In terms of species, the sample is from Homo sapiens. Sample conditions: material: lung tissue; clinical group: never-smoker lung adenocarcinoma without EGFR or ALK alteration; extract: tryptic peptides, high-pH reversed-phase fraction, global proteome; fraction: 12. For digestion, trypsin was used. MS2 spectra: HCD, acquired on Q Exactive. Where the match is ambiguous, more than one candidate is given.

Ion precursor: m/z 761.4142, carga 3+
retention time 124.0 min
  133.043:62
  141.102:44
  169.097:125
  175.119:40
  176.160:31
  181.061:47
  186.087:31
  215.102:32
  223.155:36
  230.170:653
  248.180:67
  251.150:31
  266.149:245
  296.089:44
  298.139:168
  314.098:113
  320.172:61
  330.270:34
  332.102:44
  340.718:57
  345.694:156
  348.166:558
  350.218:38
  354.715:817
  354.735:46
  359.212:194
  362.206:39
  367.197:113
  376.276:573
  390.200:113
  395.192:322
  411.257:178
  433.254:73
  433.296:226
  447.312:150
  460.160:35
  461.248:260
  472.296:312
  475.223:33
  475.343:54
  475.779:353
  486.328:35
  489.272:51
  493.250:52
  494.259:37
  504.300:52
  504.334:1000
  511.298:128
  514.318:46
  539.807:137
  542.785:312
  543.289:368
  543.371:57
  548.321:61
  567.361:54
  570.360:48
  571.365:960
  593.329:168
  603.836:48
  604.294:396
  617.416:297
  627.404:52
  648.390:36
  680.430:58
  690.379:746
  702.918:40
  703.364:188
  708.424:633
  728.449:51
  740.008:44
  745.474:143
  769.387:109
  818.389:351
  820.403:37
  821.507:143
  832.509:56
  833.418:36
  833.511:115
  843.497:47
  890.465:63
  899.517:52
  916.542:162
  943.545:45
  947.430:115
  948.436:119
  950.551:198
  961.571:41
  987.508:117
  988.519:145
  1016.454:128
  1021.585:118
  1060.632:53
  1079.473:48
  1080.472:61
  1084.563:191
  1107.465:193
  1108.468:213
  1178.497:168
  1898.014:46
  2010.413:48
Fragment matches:
376.276,y1 +K[+229.1629]
447.312,y2 +A
504.334,y3 +G
617.416,y4 +I
745.474,y5 +Q
916.542,y7 +GN
359.212,b1 +[+229.1629]-E
472.296,b2 +I
571.365,b3 +V
708.424,b4 +H
354.715,b4^2
821.507,b5 +I
411.257,b5^2
950.551,b6 +Q[+0.9840]
475.779,b6^2
1021.585,b7 +A
511.298,b7^2
539.807,b8^2 +G
603.836,b9^2 +Q
769.387,b12^2 +C[+57.0215]GN
833.418,b13^2 +Q
728.449,y5-17
899.517,y7-17
703.364,b11-18^2
543.371,a3
680.430,a4
186.087,int. GQ
223.155,int. HI-28
251.150,int. HI
332.102,int. C[+57.0215]GN
350.218,int. IVH
460.160,int. QC[+57.0215]GN
133.043,immonium C(cam)
230.170,whole tag
Possible identities:
- [+229.1629]-EIVHIQ[+0.9840]AGQC[+57.0215]GNQIGAK[+229.1629]: 0.50
- [+229.1629]-EIVHLQ[+0.9840]AGQC[+57.0215]GNQIGAK[+229.1629]: 0.50